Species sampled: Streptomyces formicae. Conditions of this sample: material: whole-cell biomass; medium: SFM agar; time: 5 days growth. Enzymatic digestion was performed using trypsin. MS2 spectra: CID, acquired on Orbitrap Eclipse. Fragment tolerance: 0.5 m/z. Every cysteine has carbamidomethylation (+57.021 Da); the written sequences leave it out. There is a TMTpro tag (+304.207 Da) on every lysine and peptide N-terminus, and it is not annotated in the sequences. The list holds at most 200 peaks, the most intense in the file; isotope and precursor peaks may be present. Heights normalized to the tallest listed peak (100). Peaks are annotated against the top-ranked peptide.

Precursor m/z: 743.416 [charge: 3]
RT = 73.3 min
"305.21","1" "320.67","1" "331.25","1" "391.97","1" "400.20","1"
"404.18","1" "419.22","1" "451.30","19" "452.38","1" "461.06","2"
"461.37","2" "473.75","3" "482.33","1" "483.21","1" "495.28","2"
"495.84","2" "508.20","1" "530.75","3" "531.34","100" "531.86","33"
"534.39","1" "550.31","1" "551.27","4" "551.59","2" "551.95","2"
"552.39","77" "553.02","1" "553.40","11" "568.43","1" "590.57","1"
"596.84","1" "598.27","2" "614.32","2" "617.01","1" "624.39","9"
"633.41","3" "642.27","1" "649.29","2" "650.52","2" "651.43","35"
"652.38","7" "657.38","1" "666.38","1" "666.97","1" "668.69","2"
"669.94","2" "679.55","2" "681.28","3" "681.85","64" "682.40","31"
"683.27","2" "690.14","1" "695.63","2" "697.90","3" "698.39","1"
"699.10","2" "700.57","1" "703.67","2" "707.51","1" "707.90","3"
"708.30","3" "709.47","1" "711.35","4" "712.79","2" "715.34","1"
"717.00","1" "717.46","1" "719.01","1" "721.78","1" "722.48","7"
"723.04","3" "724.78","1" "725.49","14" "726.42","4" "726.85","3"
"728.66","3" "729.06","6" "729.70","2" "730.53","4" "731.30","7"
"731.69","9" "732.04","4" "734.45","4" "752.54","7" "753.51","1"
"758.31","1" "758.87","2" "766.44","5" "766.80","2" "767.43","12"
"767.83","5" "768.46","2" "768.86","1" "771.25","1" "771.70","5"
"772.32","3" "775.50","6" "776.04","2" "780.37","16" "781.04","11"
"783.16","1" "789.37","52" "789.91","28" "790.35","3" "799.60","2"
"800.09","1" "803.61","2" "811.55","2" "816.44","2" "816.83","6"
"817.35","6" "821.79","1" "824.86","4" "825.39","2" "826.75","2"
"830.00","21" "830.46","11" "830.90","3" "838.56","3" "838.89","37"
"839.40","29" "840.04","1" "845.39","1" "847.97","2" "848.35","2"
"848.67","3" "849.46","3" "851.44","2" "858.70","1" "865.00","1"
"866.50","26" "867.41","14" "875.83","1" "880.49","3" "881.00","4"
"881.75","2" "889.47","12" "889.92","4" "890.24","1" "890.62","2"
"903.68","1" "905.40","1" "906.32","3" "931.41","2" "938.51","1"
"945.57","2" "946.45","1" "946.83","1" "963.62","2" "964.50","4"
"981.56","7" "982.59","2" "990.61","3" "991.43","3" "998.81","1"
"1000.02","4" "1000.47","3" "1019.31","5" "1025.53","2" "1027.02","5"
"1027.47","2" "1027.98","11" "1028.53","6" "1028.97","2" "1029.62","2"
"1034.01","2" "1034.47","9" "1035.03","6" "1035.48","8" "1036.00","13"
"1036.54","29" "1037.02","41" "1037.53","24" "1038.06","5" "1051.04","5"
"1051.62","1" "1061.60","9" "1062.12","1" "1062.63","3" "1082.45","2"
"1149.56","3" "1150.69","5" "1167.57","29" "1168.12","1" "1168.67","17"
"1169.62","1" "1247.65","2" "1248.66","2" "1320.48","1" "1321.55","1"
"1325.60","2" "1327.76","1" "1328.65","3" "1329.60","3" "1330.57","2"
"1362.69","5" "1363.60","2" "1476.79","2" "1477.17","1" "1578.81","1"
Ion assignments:
mz,ion
451.30,y1+
552.39,y2+
651.43,y3+
752.54,y4+
866.50,y5+
981.56,y6+
1167.57,y7+
461.37,b1+
799.60,b5+
473.75,b6++
1061.60,b7+
531.34,b7++
624.39,b8++
1362.69,b9+
681.85,b9++
789.37,b11++
838.89,b12++
889.47,b13++
734.45,y4-H2O+
964.50,y6-NH3+
1149.56,y7-H2O+
780.37,b11-H2O++
830.00,b12-H2O++
452.38,y1+ M+1
652.38,y3+ M+1
753.51,y4+ M+1
867.41,y5+ M+1
982.59,y6+ M+1
1363.60,b9+ M+1
Call: RPVAAFDWDNTVTK (99%)
Modifications: only the fixed ones; Chemical formula: C89[13C]14H160N22[15N]4O28; Monoisotopic mass: 2227.2246 Da; Cleavages seen: 10 of 13; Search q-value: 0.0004; Source protein: phosphoserine phosphatase (KY5_1404c, A0A291Q491); Measured neutral mass: 2227.226 Da; Stretches of unproven order: P2-A5